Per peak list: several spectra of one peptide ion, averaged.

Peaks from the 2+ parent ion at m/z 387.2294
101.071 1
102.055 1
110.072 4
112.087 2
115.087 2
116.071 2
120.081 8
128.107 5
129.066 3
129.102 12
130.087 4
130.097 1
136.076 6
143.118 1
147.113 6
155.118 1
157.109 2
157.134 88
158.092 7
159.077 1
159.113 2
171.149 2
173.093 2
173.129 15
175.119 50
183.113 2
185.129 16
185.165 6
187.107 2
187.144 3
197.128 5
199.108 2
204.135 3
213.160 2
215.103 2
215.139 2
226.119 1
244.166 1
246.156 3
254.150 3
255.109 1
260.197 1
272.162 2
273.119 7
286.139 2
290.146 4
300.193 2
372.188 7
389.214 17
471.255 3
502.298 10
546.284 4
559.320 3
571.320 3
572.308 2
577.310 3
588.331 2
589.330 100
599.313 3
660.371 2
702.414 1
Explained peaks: y5 = 589.330, a2 = 157.134, y1 = 175.119, y3 = 389.214, b2 = 185.129, y4 = 502.298, y2-NH3 = 273.119, y3-NH3 = 372.188, y1-NH3 = 158.092, int. IV-CO = 185.165, y2 = 290.146, b3-H2O = 254.150, y5-H2O = 571.320, int. IV = 213.160, int. VD = 215.103, b3 = 272.162, Imm-R-NH3 = 112.087, y5-NH3 = 572.308, y1-H2O = 157.109, int. VD-CO = 187.107, int. SIV = 300.193, y6 = 702.414, a3 = 244.166
Candidate: AISIVDR
Match confidence: confident
PTMs: none
Formula: C33H60N10O11
Theoretical neutral mass: 772.4443 Da
Explained intensity: 73%
Cleavages seen: 6 of 6
Protein match: Polyphosphate kinase (ppk, P0A7B1)

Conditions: The sample analysed here came from Escherichia coli. MS2 fragmentation method: HCD.